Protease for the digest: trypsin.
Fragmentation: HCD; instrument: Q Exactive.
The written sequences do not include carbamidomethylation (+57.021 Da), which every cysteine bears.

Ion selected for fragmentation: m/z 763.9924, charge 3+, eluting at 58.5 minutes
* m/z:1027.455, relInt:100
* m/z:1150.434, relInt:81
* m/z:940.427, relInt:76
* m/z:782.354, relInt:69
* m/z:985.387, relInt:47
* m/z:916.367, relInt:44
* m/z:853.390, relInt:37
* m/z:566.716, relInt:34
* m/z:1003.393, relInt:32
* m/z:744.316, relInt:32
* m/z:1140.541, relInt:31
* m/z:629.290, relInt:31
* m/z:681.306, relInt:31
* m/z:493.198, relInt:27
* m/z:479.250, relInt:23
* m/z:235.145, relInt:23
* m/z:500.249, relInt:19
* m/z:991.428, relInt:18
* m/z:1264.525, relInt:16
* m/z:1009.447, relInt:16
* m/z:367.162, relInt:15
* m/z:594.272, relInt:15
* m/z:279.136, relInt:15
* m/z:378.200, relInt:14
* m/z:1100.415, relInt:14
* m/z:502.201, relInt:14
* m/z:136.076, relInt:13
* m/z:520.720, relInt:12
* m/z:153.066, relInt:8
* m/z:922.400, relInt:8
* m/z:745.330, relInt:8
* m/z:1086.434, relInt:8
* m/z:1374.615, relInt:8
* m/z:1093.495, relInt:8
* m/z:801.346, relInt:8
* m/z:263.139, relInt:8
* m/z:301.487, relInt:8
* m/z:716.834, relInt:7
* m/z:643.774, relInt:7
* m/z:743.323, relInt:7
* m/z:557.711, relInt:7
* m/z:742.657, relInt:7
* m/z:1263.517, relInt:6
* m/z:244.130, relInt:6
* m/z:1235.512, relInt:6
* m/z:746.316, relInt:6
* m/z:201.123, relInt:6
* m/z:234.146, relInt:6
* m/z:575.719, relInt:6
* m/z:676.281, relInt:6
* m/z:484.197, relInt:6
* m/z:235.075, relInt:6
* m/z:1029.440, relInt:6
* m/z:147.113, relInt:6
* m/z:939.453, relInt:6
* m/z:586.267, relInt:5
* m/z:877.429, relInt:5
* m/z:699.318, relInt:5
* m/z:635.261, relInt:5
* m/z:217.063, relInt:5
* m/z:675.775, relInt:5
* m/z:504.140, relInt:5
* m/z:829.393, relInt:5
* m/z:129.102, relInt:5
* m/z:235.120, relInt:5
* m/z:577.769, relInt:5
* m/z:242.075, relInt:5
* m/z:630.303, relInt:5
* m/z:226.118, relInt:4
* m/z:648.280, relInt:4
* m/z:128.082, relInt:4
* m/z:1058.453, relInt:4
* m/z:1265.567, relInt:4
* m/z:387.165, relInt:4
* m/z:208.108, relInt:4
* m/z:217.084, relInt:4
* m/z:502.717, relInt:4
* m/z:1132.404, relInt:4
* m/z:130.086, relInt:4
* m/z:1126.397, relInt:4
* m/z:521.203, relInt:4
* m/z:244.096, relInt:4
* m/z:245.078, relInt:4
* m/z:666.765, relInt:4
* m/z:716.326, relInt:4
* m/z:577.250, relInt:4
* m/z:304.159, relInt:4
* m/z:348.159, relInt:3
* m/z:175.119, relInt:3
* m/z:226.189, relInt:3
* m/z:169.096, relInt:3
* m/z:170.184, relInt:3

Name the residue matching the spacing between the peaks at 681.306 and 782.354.
That is a gap of 101.048, so it matches threonine (T) (residue mass 101.048).

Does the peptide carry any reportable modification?
Yes, this peptide carries oxidation on M10.

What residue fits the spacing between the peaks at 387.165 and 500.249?
A difference of 113.084 is observed; it matches leucine or isoleucine (L/I), residue mass 113.084.

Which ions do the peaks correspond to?
y1 (147.11), y2 (234.15), y4 (378.20), y5 (479.25), y6 (594.27), y7 (681.31), y8 (782.35), y9 (853.39), y10 (940.43), y11 (1027.46), y12 (1140.54), y14 (1374.62), y15^2 (745.33), b3 (387.17), b4 (500.25), b5 (629.29), b6 (744.32), b7 (801.35), b8 (916.37), b9 (1003.39), b9^2 (502.20), b10 (1150.43), b10^2 (575.72), b11 (1263.52), b12^2 (675.78), b19^2 (985.39), y1-H2O (129.10), y1-NH3 (130.09), y6-NH3 (577.25), y10-H2O (922.40), y11-H2O (1009.45), b9-H2O^2 (493.20), b10-CH4SO (1086.43), b10-H2O (1132.40), b10-H2O^2 (566.72), b12-H2O^2 (666.77), a6 (716.33), p-CH4SO^3 (742.66), int IS (201.12), int SM[Oxidation]-H2O (217.06), int DT (217.08), int SM[Oxidation] (235.08), int ED (245.08), int SM[Oxidation]I (348.16), b12^2 iso1 (676.28)

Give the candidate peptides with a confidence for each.
RDDIEDGDSM[Oxidation]ISSATSDTGSSK
Est. probability: 99%
Alternative assignments: none

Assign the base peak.
m/z 1027.455 corresponds to y11, i.e. the last 11 residues (SSATSDTGSSK), charge 1+.

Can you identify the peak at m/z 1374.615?
The ion observed at m/z 1374.615 is y14. It represents the last 14 residues (SMISSATSDTGSSK), charge 1+.